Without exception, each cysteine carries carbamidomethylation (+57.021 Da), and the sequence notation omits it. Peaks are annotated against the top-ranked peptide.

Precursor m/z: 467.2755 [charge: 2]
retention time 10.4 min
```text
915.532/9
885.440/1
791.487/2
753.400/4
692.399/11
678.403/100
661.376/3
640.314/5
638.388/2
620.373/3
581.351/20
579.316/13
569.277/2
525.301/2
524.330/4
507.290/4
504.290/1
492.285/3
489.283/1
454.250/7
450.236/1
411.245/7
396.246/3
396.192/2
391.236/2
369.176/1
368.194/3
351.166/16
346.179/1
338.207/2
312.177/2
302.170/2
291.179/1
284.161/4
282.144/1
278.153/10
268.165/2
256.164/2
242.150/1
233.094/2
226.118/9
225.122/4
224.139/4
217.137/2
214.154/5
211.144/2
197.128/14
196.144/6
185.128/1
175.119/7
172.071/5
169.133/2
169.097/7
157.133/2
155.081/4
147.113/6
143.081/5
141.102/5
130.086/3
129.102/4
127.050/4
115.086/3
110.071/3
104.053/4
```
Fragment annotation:
y1 147.11
y2 278.15
y3 391.24
y4 492.29
y5 579.32
y6 692.40
b2 242.15
y1-H2O 129.10
y1-NH3 130.09
b2-H2O 224.14
b2-NH3 225.12
b3-NH3 338.21
b5-H2O 525.30
b6-H2O 638.39
a2 214.15
immonium M 104.05
Top hit: QLLSTIMK
Confidence in the match: almost certain
Mods: none
Formula: C41H76N10O12S
Calculated mass: 932.5365 Da
Matched intensity: 21%
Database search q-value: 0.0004
Order taken from the database: Q1-L2

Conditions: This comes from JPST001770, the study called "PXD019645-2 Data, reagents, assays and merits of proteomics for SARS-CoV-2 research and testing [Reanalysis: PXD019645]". Protein digestion was performed with trypsin. MS used: Orbitrap Fusion Lumos.